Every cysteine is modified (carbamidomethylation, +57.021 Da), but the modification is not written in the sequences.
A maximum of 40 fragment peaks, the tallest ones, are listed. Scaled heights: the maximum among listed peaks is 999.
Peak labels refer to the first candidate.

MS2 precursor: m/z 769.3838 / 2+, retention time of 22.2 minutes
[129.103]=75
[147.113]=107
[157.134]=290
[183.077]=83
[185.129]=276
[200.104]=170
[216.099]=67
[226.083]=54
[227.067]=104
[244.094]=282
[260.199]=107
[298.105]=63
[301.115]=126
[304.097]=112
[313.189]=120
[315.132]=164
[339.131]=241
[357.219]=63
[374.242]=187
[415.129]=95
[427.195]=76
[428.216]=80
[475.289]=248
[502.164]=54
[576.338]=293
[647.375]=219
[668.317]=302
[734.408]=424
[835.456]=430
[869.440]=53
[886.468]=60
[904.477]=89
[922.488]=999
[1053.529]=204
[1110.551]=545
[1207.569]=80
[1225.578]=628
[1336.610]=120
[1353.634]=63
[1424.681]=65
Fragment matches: 147.113: y1 +K, 260.199: y2 +L, 374.242: y3 +N, 475.289: y4 +T, 576.338: y5 +T, 647.375: y6 +A, 734.408: y7 +S, 835.456: y8 +T, 922.488: y9 +S, 1053.529: y10 +M, 1110.551: y11 +G, 1225.578: y12 +D, 1353.634: y13 +Q, 1424.681: y14 +A, 185.129: b2 +IA, 313.189: b3 +Q, 428.216: b4 +D, 129.103: y1-18, 357.219: y3-17, 904.477: y9-18, 1207.569: y12-18, 1336.610: y13-17, 668.317: y13-18^2, 157.134: a2, 200.104: internal AQ, 216.099: internal TN, 244.094: internal QD, 301.115: internal QDG, 304.097: internal DGM, 315.132: internal AQD
Candidate peptides:
* IAQDGMSTSATTNLK (99%)
Modifications: none
Molecular formula: C62H108N18O25S
Calculated monoisotopic mass: 1536.7454 Da
Matched intensity: 89%
Precursor neutral mass: 1536.753 Da

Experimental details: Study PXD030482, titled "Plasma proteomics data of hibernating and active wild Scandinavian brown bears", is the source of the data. Taxon: Ursus arctos arctos. Sample details: material: blood plasma (EDTA); extract: 50K MWCO filter permeate. Proteins were proteolysed with trypsin. Recorded with HCD fragmentation (instrument: Q Exactive HF).